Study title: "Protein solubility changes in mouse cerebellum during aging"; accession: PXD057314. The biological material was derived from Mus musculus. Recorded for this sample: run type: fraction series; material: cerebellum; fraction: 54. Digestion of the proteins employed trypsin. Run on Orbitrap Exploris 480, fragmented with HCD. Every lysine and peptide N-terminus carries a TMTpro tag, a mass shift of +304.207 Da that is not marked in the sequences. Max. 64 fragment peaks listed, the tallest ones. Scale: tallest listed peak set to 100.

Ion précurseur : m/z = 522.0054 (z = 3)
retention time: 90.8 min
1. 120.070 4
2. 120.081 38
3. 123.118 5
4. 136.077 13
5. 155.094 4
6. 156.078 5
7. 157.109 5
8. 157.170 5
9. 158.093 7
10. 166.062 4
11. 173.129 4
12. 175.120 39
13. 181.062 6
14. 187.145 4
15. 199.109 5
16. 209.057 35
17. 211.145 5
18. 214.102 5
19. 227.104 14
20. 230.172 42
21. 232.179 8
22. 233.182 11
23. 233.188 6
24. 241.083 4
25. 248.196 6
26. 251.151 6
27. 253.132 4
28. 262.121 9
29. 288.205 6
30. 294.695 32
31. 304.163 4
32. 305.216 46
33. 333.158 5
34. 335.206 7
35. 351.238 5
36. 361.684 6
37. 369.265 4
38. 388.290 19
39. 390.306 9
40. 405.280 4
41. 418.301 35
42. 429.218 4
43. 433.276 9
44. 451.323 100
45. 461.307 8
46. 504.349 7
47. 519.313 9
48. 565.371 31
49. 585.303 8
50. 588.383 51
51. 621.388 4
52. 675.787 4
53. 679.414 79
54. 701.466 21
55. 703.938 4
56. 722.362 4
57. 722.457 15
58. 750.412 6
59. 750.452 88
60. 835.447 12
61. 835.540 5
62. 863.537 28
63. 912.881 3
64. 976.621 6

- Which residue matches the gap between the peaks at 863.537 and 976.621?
  Gap 113.084: leucine or isoleucine (L/I), residue mass 113.084.

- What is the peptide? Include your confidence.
  1. LFNAIIHK (0.99)

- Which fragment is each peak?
  120.081: imm(F)
251.151: IH internal
262.121: FN internal
294.695: y2++
305.216: intact tag
333.158: FNA internal
351.238: y3++
390.306: a1
418.301: b1
451.323: y1
565.371: b2
588.383: y2
679.414: b3
701.466: y3
722.457: a4
750.452: b4
835.540: a5
863.537: b5
976.621: b6

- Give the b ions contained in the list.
  b1, b2, b3, b4, b5 and b6.

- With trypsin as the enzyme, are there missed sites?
  No, none.